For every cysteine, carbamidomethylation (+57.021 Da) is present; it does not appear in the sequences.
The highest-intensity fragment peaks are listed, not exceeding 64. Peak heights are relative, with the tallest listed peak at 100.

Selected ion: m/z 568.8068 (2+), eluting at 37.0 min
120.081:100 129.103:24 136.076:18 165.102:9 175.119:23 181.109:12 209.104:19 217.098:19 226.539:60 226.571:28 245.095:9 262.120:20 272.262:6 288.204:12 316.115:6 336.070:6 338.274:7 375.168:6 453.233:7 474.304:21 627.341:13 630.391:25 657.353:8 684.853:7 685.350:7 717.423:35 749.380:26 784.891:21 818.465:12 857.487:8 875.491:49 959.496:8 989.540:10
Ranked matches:
* FNGTSGVSVIR - 99%
Mods: none | Molecular formula: C49H81N15O16 | Monoisotopic mass: 1135.5986 Da | Mass error: +0.4 ppm | Intensity explained: 51% | Bond coverage: 8 of 10 | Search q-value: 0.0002 | Residues the ladder does not order: G6-V7, S8-V9
Peaks accounted for: imm(F) = 120.08 | y1 = 175.12 | b2-NH3 = 245.10 | b2 = 262.12 | y2 = 288.20 | y4 = 474.30 | y6 = 630.39 | y7 = 717.42 | y8 = 818.47 | y9-H2O = 857.49 | y9 = 875.49 | y10 = 989.54

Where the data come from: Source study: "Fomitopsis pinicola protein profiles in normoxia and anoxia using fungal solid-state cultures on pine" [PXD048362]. Organism: Fomitopsis pinicola. Shotgun proteomics compared the brown-rot fungus Fomitopsis pinicola grown in solid-state culture on pine wood under normoxia (air) and anoxia (nitrogen). The aim was to characterise the molecular changes, including wood-degrading enzymes, induced by each atmosphere. The digest was prepared with trypsin. The data come from Orbitrap Exploris 480.